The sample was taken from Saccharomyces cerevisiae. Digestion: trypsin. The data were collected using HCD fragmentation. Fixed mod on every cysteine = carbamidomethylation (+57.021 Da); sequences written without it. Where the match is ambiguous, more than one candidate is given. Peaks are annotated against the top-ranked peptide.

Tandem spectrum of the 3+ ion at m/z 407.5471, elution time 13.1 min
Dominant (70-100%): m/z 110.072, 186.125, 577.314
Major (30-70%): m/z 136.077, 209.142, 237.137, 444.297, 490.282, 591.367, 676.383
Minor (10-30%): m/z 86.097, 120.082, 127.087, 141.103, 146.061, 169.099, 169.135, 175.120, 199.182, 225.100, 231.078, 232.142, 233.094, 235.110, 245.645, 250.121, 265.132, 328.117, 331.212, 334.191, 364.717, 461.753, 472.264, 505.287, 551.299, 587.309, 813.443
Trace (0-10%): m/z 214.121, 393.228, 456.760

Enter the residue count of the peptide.
The peptide is 11 residues long.

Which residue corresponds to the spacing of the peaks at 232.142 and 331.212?
Peak-to-peak difference 99.070; matches valine (V), residue mass 99.068.

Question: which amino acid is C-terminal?
Arginine, written R.

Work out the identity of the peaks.
175.120  y1
232.142  y2
331.212  y3
444.297  y4
591.367  y5
364.717  y6^2
472.264  y9^2
250.121  a2
86.097  immonium L/I
110.072  immonium H
120.082  immonium F
136.077  immonium Y

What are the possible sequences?
NYGASHFIVGR
Conf.: 99%
Other possibilities: none